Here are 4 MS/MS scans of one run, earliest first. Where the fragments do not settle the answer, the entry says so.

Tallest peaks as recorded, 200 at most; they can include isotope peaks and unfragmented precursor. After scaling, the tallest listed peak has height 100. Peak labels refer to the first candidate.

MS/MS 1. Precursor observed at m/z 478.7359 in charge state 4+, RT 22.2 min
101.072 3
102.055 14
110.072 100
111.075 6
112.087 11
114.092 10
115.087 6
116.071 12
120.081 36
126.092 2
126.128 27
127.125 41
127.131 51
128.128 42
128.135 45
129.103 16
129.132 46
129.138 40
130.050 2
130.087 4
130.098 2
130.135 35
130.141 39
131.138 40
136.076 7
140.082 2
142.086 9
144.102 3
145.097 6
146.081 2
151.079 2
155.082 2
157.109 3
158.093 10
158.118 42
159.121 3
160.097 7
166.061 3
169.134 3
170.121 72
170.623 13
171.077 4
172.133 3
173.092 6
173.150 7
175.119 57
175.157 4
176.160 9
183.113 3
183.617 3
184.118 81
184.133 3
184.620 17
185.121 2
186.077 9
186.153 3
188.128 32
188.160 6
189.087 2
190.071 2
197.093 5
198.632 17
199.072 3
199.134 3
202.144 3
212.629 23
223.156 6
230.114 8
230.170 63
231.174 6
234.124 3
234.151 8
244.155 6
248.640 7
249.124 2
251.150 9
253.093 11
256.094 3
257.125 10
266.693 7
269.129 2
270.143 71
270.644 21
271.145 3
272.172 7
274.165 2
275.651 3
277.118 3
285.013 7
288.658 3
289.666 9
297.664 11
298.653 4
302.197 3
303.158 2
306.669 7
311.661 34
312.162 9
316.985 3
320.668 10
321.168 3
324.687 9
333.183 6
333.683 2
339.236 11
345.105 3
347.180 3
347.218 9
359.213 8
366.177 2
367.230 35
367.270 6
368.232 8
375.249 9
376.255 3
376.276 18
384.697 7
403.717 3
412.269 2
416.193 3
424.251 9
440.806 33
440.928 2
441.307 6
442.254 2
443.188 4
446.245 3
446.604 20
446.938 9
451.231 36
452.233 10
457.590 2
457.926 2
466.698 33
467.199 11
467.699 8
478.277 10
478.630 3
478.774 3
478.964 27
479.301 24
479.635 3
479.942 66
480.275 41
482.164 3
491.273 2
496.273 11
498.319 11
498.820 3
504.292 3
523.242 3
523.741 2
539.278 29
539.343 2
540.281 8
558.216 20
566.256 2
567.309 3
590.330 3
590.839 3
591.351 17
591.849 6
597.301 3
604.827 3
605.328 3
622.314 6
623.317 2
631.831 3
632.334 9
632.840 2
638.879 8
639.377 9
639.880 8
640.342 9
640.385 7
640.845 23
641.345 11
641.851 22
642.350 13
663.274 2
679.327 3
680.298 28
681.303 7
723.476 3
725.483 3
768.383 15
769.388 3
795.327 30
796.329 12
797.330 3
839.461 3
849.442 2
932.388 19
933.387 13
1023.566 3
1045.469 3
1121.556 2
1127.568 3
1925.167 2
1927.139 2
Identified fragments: {"102.055": "immonium E", "110.072": "immonium H", "111.075": "immonium H 13C", "112.087": "immonium R-17", "120.081": "immonium F", "126.128": "reporter ion", "127.125": "reporter ion", "127.131": "reporter ion", "128.128": "reporter ion", "128.135": "reporter ion", "129.132": "reporter ion", "129.138": "reporter ion", "130.135": "reporter ion", "130.141": "reporter ion", "131.138": "reporter ion", "145.097": "internal-TA-28", "155.082": "internal-TA-18", "157.109": "y1-18", "158.093": "y1-17", "173.092": "internal-TA", "175.119": "y1", "184.118": "b1(2+)", "184.620": "b1(2+) 13C", "185.121": "b1(2+) 13C2", "212.629": "b2(2+)", "223.156": "internal-IH-28", "230.114": "internal-TAG", "230.170": "cleaved tag", "231.174": "cleaved tag 13C", "249.124": "internal-FE-28", "251.150": "internal-IH", "253.093": "internal-HD", "270.143": "b3(2+)", "270.644": "b3(2+) 13C", "271.145": "b3(2+) 13C2", "277.118": "internal-FE", "311.661": "b4-18(2+)", "312.162": "b4-18(2+) 13C", "320.668": "b4(2+)", "321.168": "b4(2+) 13C", "339.236": "a1", "345.105": "internal-DND", "347.180": "b5-18(2+)", "366.177": "internal-IHD", "367.230": "b1", "368.232": "b1 13C", "384.697": "b6(2+)", "424.251": "b2", "451.231": "y3", "452.233": "y3 13C", "466.698": "y7(2+)", "467.199": "y7(2+) 13C", "467.699": "y7(2+) 13C2", "482.164": "internal-HDND", "523.242": "y8(2+)", "523.741": "y8(2+) 13C", "539.278": "b3", "540.281": "b3 13C", "566.256": "y4", "622.314": "b4-18", "623.317": "b4-18 13C", "663.274": "y5-17", "680.298": "y5", "681.303": "y5 13C", "768.383": "b6", "769.388": "b6 13C", "795.327": "y6", "796.329": "y6 13C", "797.330": "y6 13C2", "849.442": "b7-18", "932.388": "y7", "933.387": "y7 13C", "1045.469": "y8"}
Best hit: (+229.16)-HGDTAGVIHDNDFER
Estimated probability: 0.99
Bond coverage: 12 of 14
Neutral mass: 1910.914 Da
Peptide ends: one end was not made by the enzyme

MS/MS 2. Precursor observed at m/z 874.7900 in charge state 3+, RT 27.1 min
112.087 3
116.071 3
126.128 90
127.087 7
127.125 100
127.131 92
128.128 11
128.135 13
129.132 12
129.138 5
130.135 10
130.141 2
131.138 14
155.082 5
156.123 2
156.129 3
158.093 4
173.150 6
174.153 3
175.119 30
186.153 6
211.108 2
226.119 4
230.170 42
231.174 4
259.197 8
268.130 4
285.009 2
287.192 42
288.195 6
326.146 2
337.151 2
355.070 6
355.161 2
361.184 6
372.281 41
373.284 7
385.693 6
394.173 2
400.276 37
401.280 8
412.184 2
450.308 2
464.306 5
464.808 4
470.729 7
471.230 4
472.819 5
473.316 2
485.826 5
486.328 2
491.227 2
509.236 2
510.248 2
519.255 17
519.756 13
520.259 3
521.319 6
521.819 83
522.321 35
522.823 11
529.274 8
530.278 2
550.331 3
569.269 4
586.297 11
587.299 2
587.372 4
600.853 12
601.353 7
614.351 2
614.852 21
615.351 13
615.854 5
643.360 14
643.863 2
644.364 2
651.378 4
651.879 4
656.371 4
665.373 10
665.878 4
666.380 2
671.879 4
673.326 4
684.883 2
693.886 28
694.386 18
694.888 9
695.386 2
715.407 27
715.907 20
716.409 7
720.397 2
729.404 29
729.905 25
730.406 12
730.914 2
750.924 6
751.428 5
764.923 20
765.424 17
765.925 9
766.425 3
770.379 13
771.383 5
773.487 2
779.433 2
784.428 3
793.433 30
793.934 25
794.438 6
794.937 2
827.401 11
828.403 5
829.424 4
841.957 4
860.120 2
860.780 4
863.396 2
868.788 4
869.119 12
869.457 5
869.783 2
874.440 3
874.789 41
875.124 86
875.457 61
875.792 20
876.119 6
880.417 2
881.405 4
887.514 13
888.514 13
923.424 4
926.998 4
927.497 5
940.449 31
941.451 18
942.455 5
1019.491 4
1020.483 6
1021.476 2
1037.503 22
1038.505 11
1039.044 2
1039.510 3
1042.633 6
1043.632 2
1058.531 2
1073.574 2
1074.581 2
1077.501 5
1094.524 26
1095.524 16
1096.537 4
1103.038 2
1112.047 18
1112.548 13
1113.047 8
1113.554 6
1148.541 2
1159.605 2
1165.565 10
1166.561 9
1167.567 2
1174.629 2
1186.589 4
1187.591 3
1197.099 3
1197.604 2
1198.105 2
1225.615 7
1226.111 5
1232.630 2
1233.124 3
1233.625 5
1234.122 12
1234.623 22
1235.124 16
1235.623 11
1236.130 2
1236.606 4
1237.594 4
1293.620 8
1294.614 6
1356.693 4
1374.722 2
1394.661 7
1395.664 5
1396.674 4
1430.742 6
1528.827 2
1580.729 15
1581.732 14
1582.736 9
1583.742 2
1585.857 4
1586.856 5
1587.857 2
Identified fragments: {"112.087": "immonium R-17", "126.128": "reporter ion", "127.087": "internal-GP-28", "127.125": "reporter ion", "127.131": "reporter ion", "128.128": "reporter ion", "128.135": "reporter ion", "129.132": "reporter ion", "129.138": "reporter ion", "130.135": "reporter ion", "130.141": "reporter ion", "131.138": "reporter ion", "155.082": "internal-GP", "158.093": "y1-17", "175.119": "y1", "211.108": "internal-PP(+15.99)", "226.119": "internal-AGP", "230.170": "cleaved tag", "231.174": "cleaved tag 13C", "259.197": "a1", "268.130": "internal-GPP(+15.99)", "287.192": "b1", "288.195": "b1 13C", "355.161": "internal-P(+15.99)GPS", "361.184": "y3", "372.281": "a2", "373.284": "a2 13C", "385.693": "y8(2+)", "400.276": "b2", "401.280": "b2 13C", "412.184": "internal-P(+15.99)GPSG", "464.306": "b5(2+)", "464.808": "b5(2+) 13C", "470.729": "y10(2+)", "471.230": "y10(2+) 13C", "509.236": "internal-PP(+15.99)GPSG", "510.248": "y11-18(2+)", "519.255": "y11(2+)", "519.756": "y11(2+) 13C", "520.259": "y11(2+) 13C2", "521.819": "b6(2+)", "522.321": "b6(2+) 13C", "522.823": "b6(2+) 13C2", "529.274": "y5", "530.278": "y5 13C", "550.331": "b7(2+)", "569.269": "y6-17", "586.297": "y6", "587.299": "y6 13C", "614.852": "b8(2+)", "615.351": "b8(2+) 13C", "615.854": "b8(2+) 13C2", "643.360": "internal-P(+15.99)GK(+229.16)D", "644.364": "internal-P(+15.99)GK(+229.16)D 13C", "656.371": "b9-18(2+)", "665.373": "b9(2+)", "665.878": "b9(2+) 13C", "666.380": "b9(2+) 13C2", "673.326": "y7", "684.883": "b10-18(2+)", "693.886": "b10(2+)", "694.386": "b10(2+) 13C", "694.888": "b10(2+) 13C2", "695.386": "b10(2+) 13C3", "720.397": "b11-18(2+)", "729.404": "b11(2+)", "729.905": "b11(2+) 13C", "730.406": "b11(2+) 13C2", "730.914": "b11(2+) 13C3", "764.923": "b12(2+)", "765.424": "b12(2+) 13C", "765.925": "b12(2+) 13C2", "766.425": "b12(2+) 13C3", "770.379": "y8", "771.383": "y8 13C", "784.428": "b13-18(2+)", "793.433": "b13(2+)", "793.934": "b13(2+) 13C", "794.438": "b13(2+) 13C2", "794.937": "b13(2+) 13C3", "827.401": "y9", "828.403": "y9 13C", "829.424": "internal-P(+15.99)GK(+229.16)DGE", "841.957": "b14(2+)", "868.788": "p-18(3+)", "869.119": "p-17(3+)", "869.457": "p-17(3+) 13C", "874.789": "p(3+)", "875.124": "p(3+) 13C", "875.457": "p(3+) 13C2", "875.792": "p(3+) 13C3", "923.424": "y10-17", "926.998": "b16(2+)", "927.497": "b16(2+) 13C", "940.449": "y10", "941.451": "y10 13C", "942.455": "y10 13C2", "1019.491": "y11-18", "1020.483": "y11-17", "1037.503": "y11", "1038.505": "y11 13C", "1039.044": "b19-17(2+)", "1039.510": "y11 13C2", "1042.633": "b6", "1043.632": "b6 13C", "1077.501": "y12-17", "1094.524": "y12", "1095.524": "y12 13C", "1096.537": "y12 13C2", "1103.038": "y22-18(2+)", "1112.047": "y22(2+)", "1112.548": "y22(2+) 13C", "1113.047": "y22(2+) 13C2", "1113.554": "y22(2+) 13C3", "1148.541": "y13-17", "1165.565": "y13", "1166.561": "y13 13C", "1167.567": "y13 13C2", "1236.606": "y14", "1293.620": "y15", "1294.614": "y15 13C", "1394.661": "y16", "1395.664": "y16 13C", "1396.674": "y16 13C2", "1528.827": "b12", "1580.729": "y18", "1581.732": "y18 13C", "1582.736": "y18 13C2", "1583.742": "y18 13C3", "1585.857": "b13", "1586.856": "b13 13C", "1587.857": "b13 13C2"}
Best hit: (+229.16)-GLP(+15.99)GK(+229.16)DGETGAAGPP(+15.99)GPSGPAGER
Estimated probability: 0.75
Neutral mass: 2621.348 Da

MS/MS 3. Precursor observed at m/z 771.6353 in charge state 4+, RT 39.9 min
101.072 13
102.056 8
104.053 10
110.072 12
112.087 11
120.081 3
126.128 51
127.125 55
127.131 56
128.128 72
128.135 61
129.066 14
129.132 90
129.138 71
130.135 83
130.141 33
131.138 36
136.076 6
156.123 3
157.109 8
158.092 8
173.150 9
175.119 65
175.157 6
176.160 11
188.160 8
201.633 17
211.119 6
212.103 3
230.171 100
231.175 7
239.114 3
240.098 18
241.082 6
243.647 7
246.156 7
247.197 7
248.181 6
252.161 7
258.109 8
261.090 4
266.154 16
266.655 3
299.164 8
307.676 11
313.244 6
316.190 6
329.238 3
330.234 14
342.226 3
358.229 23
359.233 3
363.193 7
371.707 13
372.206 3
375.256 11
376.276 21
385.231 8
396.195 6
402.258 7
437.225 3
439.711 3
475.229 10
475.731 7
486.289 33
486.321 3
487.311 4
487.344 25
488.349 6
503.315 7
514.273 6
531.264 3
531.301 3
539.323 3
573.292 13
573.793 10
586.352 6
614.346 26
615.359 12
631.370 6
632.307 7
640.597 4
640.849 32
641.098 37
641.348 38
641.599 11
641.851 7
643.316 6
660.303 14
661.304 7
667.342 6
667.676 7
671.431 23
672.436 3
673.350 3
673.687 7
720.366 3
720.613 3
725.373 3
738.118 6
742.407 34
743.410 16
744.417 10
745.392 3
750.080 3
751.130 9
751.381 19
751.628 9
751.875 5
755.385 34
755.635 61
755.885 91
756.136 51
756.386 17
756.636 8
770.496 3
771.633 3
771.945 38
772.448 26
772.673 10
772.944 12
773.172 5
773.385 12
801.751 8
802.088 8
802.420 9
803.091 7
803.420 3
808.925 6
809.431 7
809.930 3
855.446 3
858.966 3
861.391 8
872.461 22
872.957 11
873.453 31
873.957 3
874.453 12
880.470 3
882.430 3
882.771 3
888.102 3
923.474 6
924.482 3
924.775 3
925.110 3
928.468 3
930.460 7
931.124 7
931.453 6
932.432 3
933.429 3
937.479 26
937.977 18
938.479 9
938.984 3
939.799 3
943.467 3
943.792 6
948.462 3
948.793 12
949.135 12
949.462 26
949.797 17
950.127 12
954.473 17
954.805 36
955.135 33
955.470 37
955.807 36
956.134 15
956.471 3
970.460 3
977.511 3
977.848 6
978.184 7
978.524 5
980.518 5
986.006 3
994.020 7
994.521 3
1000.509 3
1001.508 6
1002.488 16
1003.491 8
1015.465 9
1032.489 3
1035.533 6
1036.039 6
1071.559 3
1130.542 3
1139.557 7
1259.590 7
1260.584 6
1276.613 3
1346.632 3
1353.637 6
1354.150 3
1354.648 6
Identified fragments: {"101.072": "immonium Q", "102.056": "immonium E", "104.053": "immonium M", "112.087": "immonium R-17", "126.128": "reporter ion", "127.125": "reporter ion", "127.131": "reporter ion", "128.128": "reporter ion", "128.135": "reporter ion", "129.132": "reporter ion", "129.138": "reporter ion", "130.135": "reporter ion", "130.141": "reporter ion", "131.138": "reporter ion", "157.109": "y1-18", "158.092": "y1-17", "175.119": "y1", "201.633": "y3(2+)", "230.171": "cleaved tag", "231.175": "cleaved tag 13C", "266.154": "y4(2+)", "266.655": "y4(2+) 13C", "330.234": "a1", "358.229": "b1", "359.233": "b1 13C", "385.231": "y3-17", "396.195": "y6(2+)", "402.258": "y3", "439.711": "y7(2+)", "475.229": "y8(2+)", "475.731": "y8(2+) 13C", "486.289": "b2", "514.273": "y4-17", "531.301": "y4", "586.352": "a3", "614.346": "b3", "643.316": "y5-17", "725.373": "b4-17", "742.407": "b4", "743.410": "b4 13C", "744.417": "b4 13C2", "755.385": "p-64(4+)", "755.635": "p-64(4+) 13C", "755.885": "p-64(4+) 13C2", "756.136": "p-64(4+) 13C3", "808.925": "b9(2+)", "809.431": "b9(2+) 13C", "809.930": "b9(2+) 13C2", "861.391": "y7-17", "873.453": "b5", "874.453": "b5 13C", "928.468": "b11-18(2+)", "932.432": "y8-17", "933.429": "y8-17 13C", "937.479": "b11(2+)", "937.977": "b11(2+) 13C", "938.479": "b11(2+) 13C2", "938.984": "b11(2+) 13C3", "949.462": "y8", "994.020": "b12(2+)", "994.521": "b12(2+) 13C", "1002.488": "b6", "1003.491": "b6 13C", "1032.489": "y9-64", "1130.542": "b7", "1259.590": "b8", "1260.584": "b8 13C", "1276.613": "b17(2+)"}
Best hit: (+229.16)-QQQQMEQEK(+229.16)QELM(+15.99)ASMEEARR isolated at M+1
Estimated probability: 0.99
Bond coverage: 17 of 20
Neutral mass: 3082.512 Da (M+1 peak)

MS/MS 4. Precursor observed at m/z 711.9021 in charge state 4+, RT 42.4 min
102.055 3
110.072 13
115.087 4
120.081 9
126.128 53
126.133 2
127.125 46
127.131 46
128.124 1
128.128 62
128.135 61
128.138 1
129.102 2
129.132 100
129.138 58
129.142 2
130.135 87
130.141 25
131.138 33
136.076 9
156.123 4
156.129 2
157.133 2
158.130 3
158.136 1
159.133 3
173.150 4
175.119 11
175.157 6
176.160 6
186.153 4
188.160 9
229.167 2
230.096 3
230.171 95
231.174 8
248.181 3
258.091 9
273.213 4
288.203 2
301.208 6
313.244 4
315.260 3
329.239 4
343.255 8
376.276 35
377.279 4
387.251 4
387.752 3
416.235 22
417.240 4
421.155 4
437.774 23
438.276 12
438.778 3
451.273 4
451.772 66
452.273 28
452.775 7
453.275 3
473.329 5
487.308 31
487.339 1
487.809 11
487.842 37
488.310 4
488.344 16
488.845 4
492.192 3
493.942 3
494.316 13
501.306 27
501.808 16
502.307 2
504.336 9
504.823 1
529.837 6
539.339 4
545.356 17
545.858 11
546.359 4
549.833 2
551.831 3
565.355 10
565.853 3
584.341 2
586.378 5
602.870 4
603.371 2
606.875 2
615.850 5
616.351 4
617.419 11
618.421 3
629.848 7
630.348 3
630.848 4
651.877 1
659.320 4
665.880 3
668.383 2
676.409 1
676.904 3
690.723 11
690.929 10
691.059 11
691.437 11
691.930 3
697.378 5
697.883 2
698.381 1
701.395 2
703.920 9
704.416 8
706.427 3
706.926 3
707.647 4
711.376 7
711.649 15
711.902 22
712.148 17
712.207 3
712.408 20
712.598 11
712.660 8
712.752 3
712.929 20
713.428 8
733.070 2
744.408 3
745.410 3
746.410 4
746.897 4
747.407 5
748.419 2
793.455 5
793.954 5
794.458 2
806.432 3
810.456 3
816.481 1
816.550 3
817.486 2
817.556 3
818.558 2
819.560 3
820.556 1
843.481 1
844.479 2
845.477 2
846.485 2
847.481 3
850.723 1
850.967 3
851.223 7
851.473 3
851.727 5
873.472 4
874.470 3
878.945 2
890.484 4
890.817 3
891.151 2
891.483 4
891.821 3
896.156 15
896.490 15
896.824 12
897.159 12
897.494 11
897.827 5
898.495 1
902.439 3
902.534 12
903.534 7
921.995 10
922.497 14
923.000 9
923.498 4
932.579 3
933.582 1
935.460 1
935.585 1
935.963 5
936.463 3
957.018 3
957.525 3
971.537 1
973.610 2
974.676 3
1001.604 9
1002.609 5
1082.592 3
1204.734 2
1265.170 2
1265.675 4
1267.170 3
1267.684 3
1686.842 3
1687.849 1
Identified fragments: {"102.055": "immonium E", "120.081": "immonium F", "126.128": "reporter ion", "126.133": "reporter ion", "127.125": "reporter ion", "127.131": "reporter ion", "128.124": "reporter ion", "128.128": "reporter ion", "128.135": "reporter ion", "128.138": "reporter ion", "129.132": "reporter ion", "129.138": "reporter ion", "129.142": "reporter ion", "130.135": "reporter ion", "130.141": "reporter ion", "131.138": "reporter ion", "136.076": "immonium Y", "230.096": "internal-PC(+57.02)-28", "230.171": "cleaved tag", "231.174": "cleaved tag 13C", "258.091": "internal-PC(+57.02)", "273.213": "a1", "301.208": "b1", "376.276": "y1", "377.279": "y1 13C", "387.251": "b3(2+)", "387.752": "b3(2+) 13C", "416.235": "b2", "417.240": "b2 13C", "421.155": "internal-PC(+57.02)Y", "451.273": "y7(3+)", "451.772": "b4(2+)", "452.273": "b4(2+) 13C", "452.775": "b4(2+) 13C2", "453.275": "b4(2+) 13C3", "487.308": "y2-17", "487.842": "y4(2+)", "488.344": "y4(2+) 13C", "488.845": "y4(2+) 13C2", "492.192": "internal-PC(+57.02)YA", "501.306": "b5(2+)", "501.808": "b5(2+) 13C", "502.307": "b5(2+) 13C2", "504.336": "y2", "545.356": "y5(2+)", "545.858": "y5(2+) 13C", "546.359": "y5(2+) 13C2", "549.833": "b6(2+)", "586.378": "internal-K(+229.16)EV", "602.870": "y6(2+)", "603.371": "y6(2+) 13C", "617.419": "y3", "618.421": "y3 13C", "629.848": "b7(2+)", "630.348": "b7(2+) 13C", "630.848": "b7(2+) 13C2", "676.409": "y7(2+)", "711.649": "p(4+)", "711.902": "p(4+) 13C", "712.148": "p(4+) 13C2", "746.897": "b9(2+)", "793.455": "y9(2+)", "793.954": "y9(2+) 13C", "794.458": "y9(2+) 13C2", "873.472": "y10(2+)", "902.534": "b4", "903.534": "b4 13C", "921.995": "y11(2+)", "922.497": "y11(2+) 13C", "923.000": "y11(2+) 13C2", "923.498": "y11(2+) 13C3", "935.460": "b12(2+)", "935.963": "b12(2+) 13C", "936.463": "b12(2+) 13C2", "971.537": "y12(2+)", "973.610": "a5", "974.676": "y4", "1001.604": "b5", "1002.609": "b5 13C", "1204.734": "y6"}
Best hit: (+229.16)-ADK(+229.16)EVPC(+57.02)YAFDDK(+229.16)LQK(+229.16) isolated at M+1
Estimated probability: 0.99
Bond coverage: 14 of 15
Neutral mass: 2843.579 Da (M+1 peak)

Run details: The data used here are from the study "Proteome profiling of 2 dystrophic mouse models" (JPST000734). The sample originates from Mus musculus. The sample: strain: C57BL/6 background; material: tibialis anterior muscle; health: mixed: healthy and Duchenne muscular dystrophy models; time: 16 weeks of age; multiplexed genotypes: wild type, mdx, mdx52 (3 mice each); fraction: IEF fraction 61. The protein sample was treated with trypsin for digestion. Instrument = Q Exactive; fragmentation = HCD.